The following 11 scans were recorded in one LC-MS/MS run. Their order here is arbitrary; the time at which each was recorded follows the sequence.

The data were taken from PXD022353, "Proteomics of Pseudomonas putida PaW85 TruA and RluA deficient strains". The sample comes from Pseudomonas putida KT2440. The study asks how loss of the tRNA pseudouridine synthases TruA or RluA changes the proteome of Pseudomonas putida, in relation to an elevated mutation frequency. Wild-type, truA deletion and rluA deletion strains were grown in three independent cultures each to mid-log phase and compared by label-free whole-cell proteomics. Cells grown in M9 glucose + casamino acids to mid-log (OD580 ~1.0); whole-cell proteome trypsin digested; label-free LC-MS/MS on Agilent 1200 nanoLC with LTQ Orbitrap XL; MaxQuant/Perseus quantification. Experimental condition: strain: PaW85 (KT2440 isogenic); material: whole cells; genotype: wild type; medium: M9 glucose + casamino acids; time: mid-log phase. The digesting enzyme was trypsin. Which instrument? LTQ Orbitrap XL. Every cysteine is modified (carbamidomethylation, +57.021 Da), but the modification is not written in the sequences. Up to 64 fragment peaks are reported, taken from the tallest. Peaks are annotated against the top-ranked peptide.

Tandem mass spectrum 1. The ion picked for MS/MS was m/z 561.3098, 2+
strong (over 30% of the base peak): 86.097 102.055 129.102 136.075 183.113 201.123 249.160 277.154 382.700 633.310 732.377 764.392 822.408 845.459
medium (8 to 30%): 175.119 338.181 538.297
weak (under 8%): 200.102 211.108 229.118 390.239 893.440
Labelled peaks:
  175.119 y1 +R
  338.181 y2 +Y
  633.310 y5 +ASH
  732.377 y6 +V
  845.459 y7 +L
  277.154 b2 +YL
  390.239 b3 +L
  249.160 a2
  86.097 immonium L/I
  136.075 immonium Y
Assignment: YLLVASHYR, 99%
Recorded at 92.2 min

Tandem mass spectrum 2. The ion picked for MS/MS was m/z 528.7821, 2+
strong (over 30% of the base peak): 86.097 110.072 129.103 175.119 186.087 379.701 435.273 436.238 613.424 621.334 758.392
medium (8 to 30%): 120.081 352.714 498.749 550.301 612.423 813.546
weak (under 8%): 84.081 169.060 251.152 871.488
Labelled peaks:
  175.119 y1 +R
  435.273 y3 +LF
  550.301 y4 +D
  621.334 y5 +A
  758.392 y6 +H
  379.701 y6^2
  871.488 y7 +L
  186.087 b2 +AN
  436.238 b4 +LH
  169.060 b2-17
  251.152 LH internal
  86.097 immonium L/I
  110.072 immonium H
  120.081 immonium F
Assignment: ANLHADLFR, 98%
Recorded at 97.7 min

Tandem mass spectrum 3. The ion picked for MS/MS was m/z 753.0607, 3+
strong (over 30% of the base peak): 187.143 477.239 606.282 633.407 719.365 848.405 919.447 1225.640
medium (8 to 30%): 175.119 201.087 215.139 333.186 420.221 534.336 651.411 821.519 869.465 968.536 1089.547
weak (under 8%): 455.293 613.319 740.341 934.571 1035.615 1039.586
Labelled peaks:
  175.119 y1 +R
  333.186 y3 +SA
  420.221 y4 +S
  477.239 y5 +G
  606.282 y6 +E
  719.365 y7 +L
  848.405 y8 +E
  919.447 y9 +A
  1089.547 y11 +GL
  455.293 b5
  869.465 b9
  968.536 b10 +V
  1039.586 b11 +A
  1225.640 b13 +EG
  613.319 b13^2
  201.087 AE internal
Assignment: AKAALDALDVAEGLAELEGSSAR, 99%
Recorded at 223.7 min

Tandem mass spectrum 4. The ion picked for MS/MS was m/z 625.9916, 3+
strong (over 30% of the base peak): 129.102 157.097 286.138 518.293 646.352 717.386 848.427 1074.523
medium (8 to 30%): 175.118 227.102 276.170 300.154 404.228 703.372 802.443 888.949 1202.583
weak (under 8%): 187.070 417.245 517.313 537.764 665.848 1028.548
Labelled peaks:
  175.118 y1 +R
  417.245 y3 +LE
  518.293 y4 +T
  646.352 y5 +Q
  717.386 y6 +A
  848.427 y7 +M
  1074.523 y9 +PE
  537.764 y9^2
  1202.583 y10 +Q
  665.848 y11^2 +K
  888.949 y15^2
  157.097 b2 +VG
  286.138 b3 +E
  802.443 b7
  1028.548 b9 +PE
  129.102 a2
  187.070 GE internal
  227.102 PE internal
  276.170 FK internal
  300.154 GEL internal
  404.228 FKQ internal
  517.313 LFKQ internal
Assignment: VGELFKQPEMAQTLER, 99%
Recorded at 141.9 min

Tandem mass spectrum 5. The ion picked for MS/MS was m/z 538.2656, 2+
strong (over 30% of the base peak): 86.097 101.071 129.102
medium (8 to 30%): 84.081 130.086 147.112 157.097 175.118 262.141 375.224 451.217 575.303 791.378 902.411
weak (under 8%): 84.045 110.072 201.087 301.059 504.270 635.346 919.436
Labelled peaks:
  147.112 y1 +K
  262.141 y2 +D
  375.224 y3 +L
  504.270 y4 +E
  575.303 y5 +A
  791.378 y7 +SE
  919.436 y8 +Q
  157.097 b2 +GV
  130.086 y1-17
  902.411 y8-17
  451.217 y8-18^2
  129.102 a2
  201.087 EA internal
  84.045 immonium E-18
  84.081 immonium K-17
  86.097 immonium L/I
  101.071 immonium Q
Assignment: GVQSEAELDK, 95%
Recorded at 49.9 min

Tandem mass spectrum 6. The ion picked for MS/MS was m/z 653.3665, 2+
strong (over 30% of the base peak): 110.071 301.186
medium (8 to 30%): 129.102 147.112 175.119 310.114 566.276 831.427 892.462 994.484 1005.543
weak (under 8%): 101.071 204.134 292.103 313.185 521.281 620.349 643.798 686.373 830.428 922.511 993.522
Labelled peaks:
  147.112 y1 +K
  204.134 y2 +G
  301.186 y3 +P
  922.511 y9
  313.185 b3 +LAQ
  521.281 b5 +AH
  620.349 b6 +V
  892.462 b9 +SQG
  1005.543 b10 +L
  129.102 y1-18
  101.071 immonium Q
  110.071 immonium H
Assignment: LAQAHVSQGLPGK, 99%
Recorded at 54.9 min

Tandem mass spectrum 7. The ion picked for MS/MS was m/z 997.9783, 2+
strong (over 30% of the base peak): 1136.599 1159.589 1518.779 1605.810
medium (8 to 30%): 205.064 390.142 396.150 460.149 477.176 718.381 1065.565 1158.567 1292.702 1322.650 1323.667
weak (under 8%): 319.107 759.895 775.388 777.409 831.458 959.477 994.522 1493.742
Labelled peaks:
  718.381 y7
  831.458 y8 +L
  994.522 y9 +Y
  1065.565 y10 +A
  1136.599 y11 +A
  1518.779 y15
  759.895 y15^2
  1605.810 y16 +S
  205.064 b2 +GM[Oxidation]
  319.107 b3 +N
  390.142 b4 +A
  477.176 b5 +S
  460.149 b5-17
Assignment: GM[Oxidation]NASPEGVAAYLSENAGKL, 99%
Recorded at 203.4 min

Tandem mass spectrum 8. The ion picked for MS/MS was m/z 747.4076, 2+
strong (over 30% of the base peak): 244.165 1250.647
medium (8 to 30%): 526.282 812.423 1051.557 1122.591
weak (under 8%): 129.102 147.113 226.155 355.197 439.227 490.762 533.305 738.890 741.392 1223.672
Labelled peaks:
  147.113 y1 +K
  244.165 y2 +P
  741.392 b6
  812.423 b7 +A
  490.762 b9^2 +PA
  1051.557 b10 +A
  526.282 b10^2
  1122.591 b11 +A
  1250.647 b12 +Q
  129.102 y1-18
  226.155 y2-18
  355.197 y3-17
  738.890 parent-17^2
  439.227 PAAAQ internal
Assignment: VRQVEEAPAAAQPK, 99%
Recorded at 41.3 min

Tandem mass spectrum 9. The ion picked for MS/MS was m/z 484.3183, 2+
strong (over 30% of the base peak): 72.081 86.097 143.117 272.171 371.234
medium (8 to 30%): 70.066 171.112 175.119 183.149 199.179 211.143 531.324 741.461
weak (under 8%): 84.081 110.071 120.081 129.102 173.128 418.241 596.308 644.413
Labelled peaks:
  175.119 y1 +R
  418.241 y4 +GSV
  531.324 y5 +L
  644.413 y6 +I
  741.461 y7 +P
  371.234 y7^2
  199.179 a2
  143.117 LG-28 internal
  171.112 LG internal
  183.149 LP-28 internal
  211.143 LP internal
  70.066 immonium P
  72.081 immonium V
  86.097 immonium L/I
Assignment: LLPILGSVR, 85% / LIPILGSVR, 10%
These differ only by I and L, which have the same mass.
Recorded at 165.1 min

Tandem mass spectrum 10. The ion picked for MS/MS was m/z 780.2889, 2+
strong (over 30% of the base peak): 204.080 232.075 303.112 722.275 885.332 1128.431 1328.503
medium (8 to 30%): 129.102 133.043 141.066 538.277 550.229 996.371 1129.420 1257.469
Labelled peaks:
  550.229 y4
  722.275 y6 +GD
  885.332 y7 +Y
  1128.431 y9 +DQ
  1257.469 y10 +E
  1328.503 y11 +A
  232.075 b2 +CA
  303.112 b3 +A
  129.102 y1-18
  996.371 y8-17
  133.043 a1
  204.080 a2
Assignment: CAAEDQYGDNCEK, 99%
Recorded at 39.9 min

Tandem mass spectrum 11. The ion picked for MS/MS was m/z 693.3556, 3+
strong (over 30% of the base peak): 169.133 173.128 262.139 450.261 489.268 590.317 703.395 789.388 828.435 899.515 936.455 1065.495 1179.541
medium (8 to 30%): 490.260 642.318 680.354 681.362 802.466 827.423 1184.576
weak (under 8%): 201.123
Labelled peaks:
  262.139 y2 +DK
  489.268 y5 +GAV
  590.317 y6 +T
  703.395 y7 +L
  802.466 y8 +V
  899.515 y9 +P
  450.261 y9^2
  642.318 b6
  789.388 b7 +F
  936.455 b8 +F
  1065.495 b9 +E
  1179.541 b10 +N
Assignment: AIRDGEFFENPVLTGAVDK, 99%
Recorded at 167.1 min